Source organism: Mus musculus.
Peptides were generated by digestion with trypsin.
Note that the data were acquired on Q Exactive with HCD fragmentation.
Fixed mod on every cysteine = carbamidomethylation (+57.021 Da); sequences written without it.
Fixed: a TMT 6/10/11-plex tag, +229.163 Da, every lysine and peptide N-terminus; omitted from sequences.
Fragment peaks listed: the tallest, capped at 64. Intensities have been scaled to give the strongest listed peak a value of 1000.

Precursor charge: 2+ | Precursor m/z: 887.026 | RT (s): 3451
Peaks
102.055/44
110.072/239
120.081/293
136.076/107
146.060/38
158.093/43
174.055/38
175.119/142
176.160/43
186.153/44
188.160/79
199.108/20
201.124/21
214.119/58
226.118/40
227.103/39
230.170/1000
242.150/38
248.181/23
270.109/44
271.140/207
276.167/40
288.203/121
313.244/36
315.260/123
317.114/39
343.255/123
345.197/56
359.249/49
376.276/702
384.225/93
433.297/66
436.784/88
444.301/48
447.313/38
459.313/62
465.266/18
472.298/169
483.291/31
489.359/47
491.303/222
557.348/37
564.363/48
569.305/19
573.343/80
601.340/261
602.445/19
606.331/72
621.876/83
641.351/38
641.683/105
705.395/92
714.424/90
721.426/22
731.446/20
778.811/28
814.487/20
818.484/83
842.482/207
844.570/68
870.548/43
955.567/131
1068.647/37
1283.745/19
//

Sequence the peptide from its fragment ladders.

Precursor (2+) at m/z 887.026: neutral mass 1772.037 Da.

Here is the y series, read from the C-terminus and starting from water plus a proton (19.018):
y1 376.276: +357.258 = K(+229.16)
y2 491.303: +115.027 = D
y3 606.331: +115.028 = tentatively D
y4 705.395: +99.064 = V
y5 818.484: +113.089 = L/I
Gap between the last y ion and the whole peptide (MH+): 954.56 = a stretch that the mass alone does not identify

b-ion series, N-terminus onward, starting at 1.007 (a proton):
b1 343.255: +342.248 = L/I with the terminal +229.16
b2 472.298: +129.043 = E
b3 601.340: +129.042 = E
b4 714.424: +113.084 = L/I
b5 842.482: +128.058 = Q
b6 955.567: +113.085 = L/I
b7 1068.647: +113.080 = L/I

Putting the steps together: LEELQLLV{115.028}DK. This is not a full sequence. L stands for leucine or isoleucine, which have the same mass.

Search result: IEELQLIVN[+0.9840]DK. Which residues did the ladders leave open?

The gap of 115.028 is N[+0.9840], calculated 115.027.
Whole peptide: calculated 1772.034 Da, measured 1772.037.

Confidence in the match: 99%
Fragment ions: 376.276 -> y1+ +K; 491.303 -> y2+ +D; 606.331 -> y3+ +N[+0.9840]; 705.395 -> y4+ +V; 818.484 -> y5+ +I; 343.255 -> b1+ +I; 472.298 -> b2+ +E; 601.340 -> b3+ +E; 714.424 -> b4+ +L; 842.482 -> b5+ +Q; 955.567 -> b6+ +L; 1068.647 -> b7+ +I; 359.249 -> y1-NH3+; 1283.745 -> y9-H2O+; 315.260 -> a1+; 444.301 -> a2+; 573.343 -> a3+; 814.487 -> a5+; 102.055 -> imm. E; 230.170 -> tag ion